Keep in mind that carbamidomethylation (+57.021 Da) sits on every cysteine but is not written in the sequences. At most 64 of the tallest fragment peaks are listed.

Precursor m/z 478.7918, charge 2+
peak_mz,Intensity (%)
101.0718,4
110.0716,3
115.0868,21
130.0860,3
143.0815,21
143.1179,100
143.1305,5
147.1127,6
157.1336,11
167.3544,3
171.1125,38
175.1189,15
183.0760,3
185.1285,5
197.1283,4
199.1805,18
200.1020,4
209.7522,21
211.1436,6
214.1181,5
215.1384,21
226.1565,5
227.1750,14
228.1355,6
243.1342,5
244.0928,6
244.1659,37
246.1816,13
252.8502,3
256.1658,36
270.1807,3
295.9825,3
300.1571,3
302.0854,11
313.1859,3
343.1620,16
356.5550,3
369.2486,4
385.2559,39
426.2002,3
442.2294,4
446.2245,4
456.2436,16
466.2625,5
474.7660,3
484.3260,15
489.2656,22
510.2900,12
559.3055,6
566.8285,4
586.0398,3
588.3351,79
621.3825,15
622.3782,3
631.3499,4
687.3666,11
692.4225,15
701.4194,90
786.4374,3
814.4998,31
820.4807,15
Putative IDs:
#1 AAILVNEVK	99%
Formula: C43H77N11O13
Theoretical neutral mass: 955.5702 Da
Error: -1.2 ppm
Share of listed intensity explained: 41%
Bonds covered: 6 of 8
Protein match: Aminopeptidase (BSQ49_00620, A0A3S6QR89)
Location: 673-681
Residues whose order the peaks leave open: N6-E7
Matched peaks:
115.0868 a2
130.0860 y1-NH3
143.0815 b2
147.1127 y1
246.1816 y2
256.1658 b3
343.1620 int. VNE
369.2486 b4
442.2294 int. VNEV
456.2436 int. LVNE
489.2656 y4
588.3351 y5
701.4194 y6
814.4998 y7
Probably co-isolated: GLVQLSDPK, charge 2, m/z 478.77; its peaks: b2 171.1125, y2 244.1659, b3 270.1807, y4 446.2245, y5 559.3055, y6 687.3666, y7 786.4374

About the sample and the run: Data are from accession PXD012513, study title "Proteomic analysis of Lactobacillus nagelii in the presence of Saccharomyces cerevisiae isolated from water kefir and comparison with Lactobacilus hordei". Experimental condition: organism: Liquorilactobacillus hordei; strain: TMW 1.1822; material: whole culture cells; treatment: none (single culture); time: 10 hour; medium: water kefir medium. The protease used was trypsin. Instrument: Q Exactive HF; fragmentation: HCD.